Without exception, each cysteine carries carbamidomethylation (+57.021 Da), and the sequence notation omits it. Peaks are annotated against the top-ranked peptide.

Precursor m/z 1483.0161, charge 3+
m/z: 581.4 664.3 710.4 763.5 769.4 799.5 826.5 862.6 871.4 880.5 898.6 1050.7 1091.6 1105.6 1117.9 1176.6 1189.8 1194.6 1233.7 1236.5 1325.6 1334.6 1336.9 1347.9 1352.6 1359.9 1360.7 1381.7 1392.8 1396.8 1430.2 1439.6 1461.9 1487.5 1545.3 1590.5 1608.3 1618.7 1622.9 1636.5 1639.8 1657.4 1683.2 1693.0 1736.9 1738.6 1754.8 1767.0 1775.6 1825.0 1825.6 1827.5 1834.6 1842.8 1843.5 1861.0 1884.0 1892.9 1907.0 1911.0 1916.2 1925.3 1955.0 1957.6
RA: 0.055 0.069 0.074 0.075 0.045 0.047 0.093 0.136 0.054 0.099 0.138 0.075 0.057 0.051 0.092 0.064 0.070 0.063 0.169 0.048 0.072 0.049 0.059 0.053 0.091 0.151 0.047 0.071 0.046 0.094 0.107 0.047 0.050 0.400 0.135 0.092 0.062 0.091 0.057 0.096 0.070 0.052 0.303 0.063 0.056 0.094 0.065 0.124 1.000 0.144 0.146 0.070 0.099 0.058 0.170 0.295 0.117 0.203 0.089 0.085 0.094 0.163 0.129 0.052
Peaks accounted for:
- 664.3: y5
- 763.5: y6 +V
- 862.6: y7 +V
- 1176.6: y10 +SNI
- 1233.7: y11 +G
- 1396.8: y12 +Y
- 1639.8: y14 +EN
- 1754.8: y15 +D
- 1884.0: y16 +E
- 1955.0: y17 +A
- 1325.6: y23^2+
- 1381.7: y24^2+ +L
- 1487.5: y26^2+ +PN
- 1683.2: y29^2+ +EFD
- 1775.6: y31^2+ +GQ
- 1825.0: y32^2+ +V
- 1925.3: y34^2+ +EA
- 799.5: b8
- 898.6: b9 +V
- 1359.9: b13
- 1117.9: b21^2+
- 1636.5: b30^2+
- 1842.8: b34^2+
- 1622.9: y14-NH3
- 1916.2: y34-H2O^2+
- 581.4: b6-H2O
- 710.4: b7-H2O
- 880.5: b9-H2O
- 1194.6: b12-H2O
Interpretation: EGVEAIEAVGQEFDPNLHQAVMQAEDENYGSNIVVEEMQK
Confidence: 99%
Modified residues: none | Chemical formula: C189H292N50O70S2 | Share of listed intensity explained: 58% | Protein: Protein GrpE (grpE, P15874) | Position in protein: 130-169 | Measured neutral mass: 4446.026 Da | Order not shown by the fragments: E1-I6, E7-A8, G10-Q11, E12-F13, P15-N16, H18-V21, M22-Q23, E27-N28, S31-I33, E36-K40

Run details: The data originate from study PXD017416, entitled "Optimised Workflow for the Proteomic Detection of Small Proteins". Organism: Bacillus subtilis subsp. subtilis str. 168. Conditions of this sample: strain: 168 trp+; material: cells; extract: trypsin digest; method: LTQ Orbitrap Elite, CID. enzyme=trypsin. Frag. method: CID. Expect fragment mass errors of up to 0.5 m/z.